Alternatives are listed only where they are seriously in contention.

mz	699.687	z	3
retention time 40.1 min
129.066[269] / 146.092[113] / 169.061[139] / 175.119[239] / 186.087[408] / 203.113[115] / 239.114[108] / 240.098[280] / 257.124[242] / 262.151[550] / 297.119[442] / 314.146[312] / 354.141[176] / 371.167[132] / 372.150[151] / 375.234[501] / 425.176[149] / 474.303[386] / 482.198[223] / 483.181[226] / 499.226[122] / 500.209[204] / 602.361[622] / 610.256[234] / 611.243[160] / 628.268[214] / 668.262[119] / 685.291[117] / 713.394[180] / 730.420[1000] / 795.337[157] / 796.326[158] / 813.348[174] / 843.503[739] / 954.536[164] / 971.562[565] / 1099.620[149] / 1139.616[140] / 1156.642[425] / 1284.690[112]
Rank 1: QQGGQ(deam)QGQQGQQLQQVISR [probable]; else QQGGQQ(deam)GQQGQQLQQVISR [unlikely]
The site of the modification is ambiguous.
PTMs: deamidation on Q5 | Chemical formula: C84H141N31O32 | Calculated monoisotopic mass: 2096.0359 Da | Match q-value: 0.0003 | Organism: Brassica napus | Order not fixed by the main ion series: none
Peak annotations (first sequence):
129.066[269] "n/a" / 146.092[113] "n/a" / 169.061[139] "n/a" / 175.119[239] "y1" / 186.087[408] "int. QG" / 203.113[115] "n/a" / 239.114[108] "b2-H2O" / 240.098[280] "b2-NH3" / 257.124[242] "b2" / 262.151[550] "y2" / 297.119[442] "b3-NH3" / 314.146[312] "b3" / 354.141[176] "b4-NH3" / 371.167[132] "b4" / 372.150[151] "int. QGGQ(deam)" / 375.234[501] "y3" / 425.176[149] "n/a" / 474.303[386] "y4" / 482.198[223] "b5-H2O" / 483.181[226] "b5-NH3" / 499.226[122] "n/a" / 500.209[204] "b5" / 602.361[622] "y5" / 610.256[234] "b6-H2O" / 611.243[160] "b6-NH3" / 628.268[214] "b6" / 668.262[119] "b7-NH3" / 685.291[117] "b7" / 713.394[180] "y6-NH3" / 730.420[1000] "y6" / 795.337[157] "b8-H2O" / 796.326[158] "b8-NH3" / 813.348[174] "b8" / 843.503[739] "y7" / 954.536[164] "y8-NH3" / 971.562[565] "y8" / 1099.620[149] "y9" / 1139.616[140] "y10-NH3" / 1156.642[425] "y10" / 1284.690[112] "y11"

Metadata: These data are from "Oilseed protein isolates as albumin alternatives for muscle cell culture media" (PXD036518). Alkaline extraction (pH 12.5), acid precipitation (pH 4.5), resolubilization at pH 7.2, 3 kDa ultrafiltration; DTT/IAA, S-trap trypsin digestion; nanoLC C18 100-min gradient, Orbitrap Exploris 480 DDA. Conditions of this sample: organism: Brassica napus; material: rapeseed protein isolate; extract: alkaline extraction, acid precipitation, soluble at pH 7.2, ultrafiltration 3 kDa. Proteolysis was carried out with trypsin. Spectra were acquired by HCD fragmentation; the instrument was Orbitrap Exploris 480.